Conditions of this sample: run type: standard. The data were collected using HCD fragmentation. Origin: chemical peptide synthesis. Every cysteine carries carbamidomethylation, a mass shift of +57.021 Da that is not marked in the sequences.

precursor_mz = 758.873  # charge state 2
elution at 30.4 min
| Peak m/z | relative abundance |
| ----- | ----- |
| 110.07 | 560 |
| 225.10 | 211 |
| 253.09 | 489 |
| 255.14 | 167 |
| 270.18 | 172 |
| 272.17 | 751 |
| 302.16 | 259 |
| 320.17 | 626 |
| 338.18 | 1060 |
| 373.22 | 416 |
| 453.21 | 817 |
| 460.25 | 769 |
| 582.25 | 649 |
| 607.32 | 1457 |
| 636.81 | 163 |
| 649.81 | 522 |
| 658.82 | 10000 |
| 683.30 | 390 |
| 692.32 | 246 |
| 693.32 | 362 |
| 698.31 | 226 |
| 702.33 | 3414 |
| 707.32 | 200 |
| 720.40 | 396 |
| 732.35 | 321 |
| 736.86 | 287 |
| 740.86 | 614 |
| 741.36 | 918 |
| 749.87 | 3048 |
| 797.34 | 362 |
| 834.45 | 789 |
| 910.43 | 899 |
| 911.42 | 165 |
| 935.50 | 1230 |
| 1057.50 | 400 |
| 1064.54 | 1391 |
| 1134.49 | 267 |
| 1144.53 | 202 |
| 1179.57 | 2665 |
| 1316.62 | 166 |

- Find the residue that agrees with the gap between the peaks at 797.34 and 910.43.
  Peak-to-peak difference 113.09; matches leucine or isoleucine (L/I), residue mass 113.08.

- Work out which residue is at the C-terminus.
  Residue: arginine (R).

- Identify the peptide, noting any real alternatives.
  LSHDETNIFSTPR
Estimated probability: 0.99

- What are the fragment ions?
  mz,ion
110.07,H immonium
225.10,internal SH
253.09,internal HD
255.14,y2-NH3
272.17,y2
320.17,b3-H2O
338.18,b3
373.22,y3
453.21,b4
460.25,y4
582.25,b5
607.32,y5
649.81,y11-H2O++
658.82,y11++
683.30,b6
693.32,y12-H2O++
702.33,y12++
720.40,y6
749.87,precursor-H2O++
797.34,b7
834.45,y7
910.43,b8
935.50,y8
1057.50,b9
1064.54,y9
1144.53,b10
1179.57,y10
1316.62,y11

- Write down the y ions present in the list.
  y2, y3, y4, y5, y6, y7, y8, y9, y10, y11 and y12.

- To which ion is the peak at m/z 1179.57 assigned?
  m/z 1179.57: y10, the last 10 residues (DETNIFSTPR), charge 1+.